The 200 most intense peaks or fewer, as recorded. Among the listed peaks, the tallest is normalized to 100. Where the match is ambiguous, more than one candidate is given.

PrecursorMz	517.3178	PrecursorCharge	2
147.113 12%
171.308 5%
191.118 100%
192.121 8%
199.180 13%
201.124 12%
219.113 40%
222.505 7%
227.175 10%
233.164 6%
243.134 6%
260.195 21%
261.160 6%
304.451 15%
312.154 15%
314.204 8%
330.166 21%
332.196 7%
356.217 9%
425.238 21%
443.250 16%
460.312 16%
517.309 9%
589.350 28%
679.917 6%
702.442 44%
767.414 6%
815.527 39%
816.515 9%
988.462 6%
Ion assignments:
* 147.113 = y1
* 260.195 = y2
* 460.312 = y4
* 589.350 = y5
* 702.442 = y6
* 815.527 = y7
* 219.113 = b2
* 332.196 = b3
* 191.118 = a2
* 199.180 = int LL-CO
* 201.124 = int SL
* 227.175 = int LL
* 233.164 = int FL-CO
* 243.134 = int LE
* 261.160 = int FL
* 312.154 = int LES-H2O
* 330.166 = int LES
* 356.217 = int LLE
* 443.250 = int LLES
* 192.121 = a2 13C
Peptide: AFLLESLLK (99%)
Mods: none; Formula: C50H84N10O13; Calculated mass: 1032.6219 Da; Mass error: -0.9 ppm; Explained intensity: 82%; Cleavages seen: 6 of 8; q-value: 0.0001; Taxon: Homo sapiens; Neutral mass: 1032.621 Da

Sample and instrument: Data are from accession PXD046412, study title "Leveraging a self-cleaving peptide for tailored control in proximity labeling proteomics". organism=Homo sapiens. The sample was digested using trypsin. Instrument for these spectra: Q Exactive HF. Peaks come from MaxQuant's processed lists, in which most multiply charged fragments are given as 1+.